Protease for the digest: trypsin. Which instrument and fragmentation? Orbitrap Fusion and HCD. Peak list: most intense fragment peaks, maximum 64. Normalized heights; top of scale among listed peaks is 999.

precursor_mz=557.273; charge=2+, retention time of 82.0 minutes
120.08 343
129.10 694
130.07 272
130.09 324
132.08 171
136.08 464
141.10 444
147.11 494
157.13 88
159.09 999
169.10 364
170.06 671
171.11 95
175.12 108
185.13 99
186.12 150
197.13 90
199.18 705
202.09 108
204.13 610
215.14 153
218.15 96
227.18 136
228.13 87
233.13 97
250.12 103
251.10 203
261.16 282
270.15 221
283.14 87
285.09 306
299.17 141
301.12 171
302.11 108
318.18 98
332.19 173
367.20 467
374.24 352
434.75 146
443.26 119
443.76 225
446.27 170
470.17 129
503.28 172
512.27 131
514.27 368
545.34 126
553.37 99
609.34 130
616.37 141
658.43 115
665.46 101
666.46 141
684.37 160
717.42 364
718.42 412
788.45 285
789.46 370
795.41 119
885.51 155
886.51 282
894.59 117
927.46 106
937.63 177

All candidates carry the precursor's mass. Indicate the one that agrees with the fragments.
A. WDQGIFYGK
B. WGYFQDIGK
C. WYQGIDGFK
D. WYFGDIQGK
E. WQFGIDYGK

A, WDQGIFYGK.

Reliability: near certain, 99%
Matched peaks: y1 147.11, y2 204.13, y3 367.20, y4 514.27, y6 684.37, y8 927.46, b2 302.11, y1-H2O 129.10, y1-NH3 130.09, y2-H2O 186.12, y7-NH3 795.41, b4-NH3 470.17, internal QGI 299.17, internal DQG 301.12, internal GIF 318.18, imm. F 120.08, imm. Y 136.08, imm. W 159.09
Likely interfering peptide: LIPATLELGGK [z=2] - b2 227.18, y3 261.16, y4 374.24, y5 503.28, y6 616.37, y7 717.42, y8 788.45, y9 885.51